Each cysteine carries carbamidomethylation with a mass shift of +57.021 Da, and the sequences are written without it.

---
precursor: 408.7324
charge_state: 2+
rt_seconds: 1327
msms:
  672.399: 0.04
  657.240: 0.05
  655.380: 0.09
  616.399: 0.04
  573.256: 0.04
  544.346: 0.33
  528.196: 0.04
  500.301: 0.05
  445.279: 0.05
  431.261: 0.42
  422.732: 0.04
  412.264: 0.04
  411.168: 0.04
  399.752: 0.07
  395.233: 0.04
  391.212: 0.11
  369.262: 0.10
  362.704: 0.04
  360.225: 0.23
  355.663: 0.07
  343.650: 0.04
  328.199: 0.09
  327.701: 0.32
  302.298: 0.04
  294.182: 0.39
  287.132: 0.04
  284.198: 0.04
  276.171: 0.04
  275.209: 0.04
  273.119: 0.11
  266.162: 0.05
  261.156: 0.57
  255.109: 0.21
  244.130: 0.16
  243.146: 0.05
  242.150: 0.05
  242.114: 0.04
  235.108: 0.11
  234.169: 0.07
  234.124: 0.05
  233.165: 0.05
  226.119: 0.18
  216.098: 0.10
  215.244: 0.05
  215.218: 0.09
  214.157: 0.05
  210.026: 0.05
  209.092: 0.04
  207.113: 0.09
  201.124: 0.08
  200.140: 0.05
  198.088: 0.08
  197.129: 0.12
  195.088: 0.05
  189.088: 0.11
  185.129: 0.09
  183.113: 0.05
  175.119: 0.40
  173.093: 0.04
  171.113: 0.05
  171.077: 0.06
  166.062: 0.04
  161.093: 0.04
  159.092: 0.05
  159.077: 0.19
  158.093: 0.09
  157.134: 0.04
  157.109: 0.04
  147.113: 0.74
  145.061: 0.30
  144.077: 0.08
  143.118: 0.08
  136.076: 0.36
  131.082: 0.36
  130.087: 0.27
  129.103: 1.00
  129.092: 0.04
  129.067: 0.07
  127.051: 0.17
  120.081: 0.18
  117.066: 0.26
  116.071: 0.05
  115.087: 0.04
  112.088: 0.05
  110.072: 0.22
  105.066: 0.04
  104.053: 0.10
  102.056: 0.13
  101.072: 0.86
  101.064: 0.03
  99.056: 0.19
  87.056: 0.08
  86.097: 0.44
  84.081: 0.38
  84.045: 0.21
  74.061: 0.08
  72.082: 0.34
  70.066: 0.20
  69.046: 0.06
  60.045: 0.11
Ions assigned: 147.113 y1, 261.156 y2, 360.225 y3, 431.261 y4, 544.346 y5, 672.399 y6, 145.061 b2, 273.119 b3, 129.103 y1-H2O, 130.087 y1-NH3, 243.146 y2-H2O, 244.130 y2-NH3, 655.380 y6-NH3, 127.051 b2-H2O, 255.109 b3-H2O, 117.066 a2, 284.198 LAV internal, 60.045 immonium S, 72.082 immonium V, 84.045 immonium Q-NH3, 84.081 immonium K-NH3, 86.097 immonium L/I, 87.056 immonium N, 101.072 immonium Q
Best match: GSQLAVNK
Conf.: 99%
Elemental formula: C34H61N11O12 | Protein: At2g23090-like zinc-binding domain-containing protein (Esi_0263_0040, D7FU30) | Organism: Ectocarpus siliculosus | Neutral mass: 815.450 Da | Order not fixed by the main ion series: G1-S2

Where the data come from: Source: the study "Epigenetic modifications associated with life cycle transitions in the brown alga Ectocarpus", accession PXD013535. Origin (species): Ectocarpus siliculosus. Protein digestion was performed with trypsin. MS2 spectra: HCD, acquired on Q Exactive HF-X.